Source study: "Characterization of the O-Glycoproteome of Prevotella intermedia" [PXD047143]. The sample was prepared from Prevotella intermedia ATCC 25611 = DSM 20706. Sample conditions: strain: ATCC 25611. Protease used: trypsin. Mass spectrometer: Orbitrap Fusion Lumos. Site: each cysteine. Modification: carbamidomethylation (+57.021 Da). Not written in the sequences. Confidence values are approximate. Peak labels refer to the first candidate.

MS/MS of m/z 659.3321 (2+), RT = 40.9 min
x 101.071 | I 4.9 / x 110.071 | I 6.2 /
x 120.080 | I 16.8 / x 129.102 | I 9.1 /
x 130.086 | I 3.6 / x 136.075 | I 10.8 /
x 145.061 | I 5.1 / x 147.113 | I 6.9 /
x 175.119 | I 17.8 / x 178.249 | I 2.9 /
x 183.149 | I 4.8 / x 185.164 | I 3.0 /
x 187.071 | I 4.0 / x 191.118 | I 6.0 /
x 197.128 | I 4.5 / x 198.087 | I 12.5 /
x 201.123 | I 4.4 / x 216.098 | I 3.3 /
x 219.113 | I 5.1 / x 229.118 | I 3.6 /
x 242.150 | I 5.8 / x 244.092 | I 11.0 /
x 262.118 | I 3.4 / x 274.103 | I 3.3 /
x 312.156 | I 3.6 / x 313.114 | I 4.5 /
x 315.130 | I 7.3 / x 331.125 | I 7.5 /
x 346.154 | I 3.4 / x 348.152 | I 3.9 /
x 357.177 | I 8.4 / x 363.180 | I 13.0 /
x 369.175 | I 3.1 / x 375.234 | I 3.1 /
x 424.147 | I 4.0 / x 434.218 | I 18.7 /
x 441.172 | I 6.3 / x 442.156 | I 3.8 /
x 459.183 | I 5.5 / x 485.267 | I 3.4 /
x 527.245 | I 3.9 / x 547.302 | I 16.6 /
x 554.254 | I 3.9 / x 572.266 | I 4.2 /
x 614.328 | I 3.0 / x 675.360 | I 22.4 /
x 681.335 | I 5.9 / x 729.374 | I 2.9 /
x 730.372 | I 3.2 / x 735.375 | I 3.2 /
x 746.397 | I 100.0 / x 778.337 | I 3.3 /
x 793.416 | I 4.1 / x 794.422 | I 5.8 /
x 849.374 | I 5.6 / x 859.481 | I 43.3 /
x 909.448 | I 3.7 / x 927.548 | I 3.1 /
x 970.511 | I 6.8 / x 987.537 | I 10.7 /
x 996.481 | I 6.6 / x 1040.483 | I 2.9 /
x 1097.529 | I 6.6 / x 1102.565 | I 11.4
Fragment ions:
- 175.119: y1 +R
- 363.180: y3 +GM
- 434.218: y4 +A
- 547.302: y5 +L
- 675.360: y6 +Q
- 746.397: y7 +A
- 859.481: y8 +I
- 987.537: y9 +Q
- 1102.565: y10 +D
- 145.061: b2 +GS
- 216.098: b3 +A
- 331.125: b4 +D
- 459.183: b5 +Q
- 572.266: b6 +I
- 346.154: y3-NH3
- 729.374: y7-NH3
- 970.511: y9-NH3
- 198.087: b3-H2O
- 313.114: b4-H2O
- 441.172: b5-H2O
- 442.156: b5-NH3
- 554.254: b6-H2O
- 187.071: int AD
- 242.150: int QI
- 244.092: int DQ
- 274.103: int SAD
- 315.130: int ADQ
- 357.177: int DQI
- 101.071: immonium Q
Candidates, best first:
  GSADQIAQLAGMR	99%
Chemical formula: C53H92N18O19S
Calculated mass: 1316.6507 Da
Precursor mass error: -0.8 ppm
Intensity explained: 68%
Cleavages seen: 10 of 12
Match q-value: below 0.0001
Protein match: DNA-directed RNA polymerase subunit beta' (rpoC, A0A2G9IHY2)
Protein positions: 737-749
Taxon: Prevotella intermedia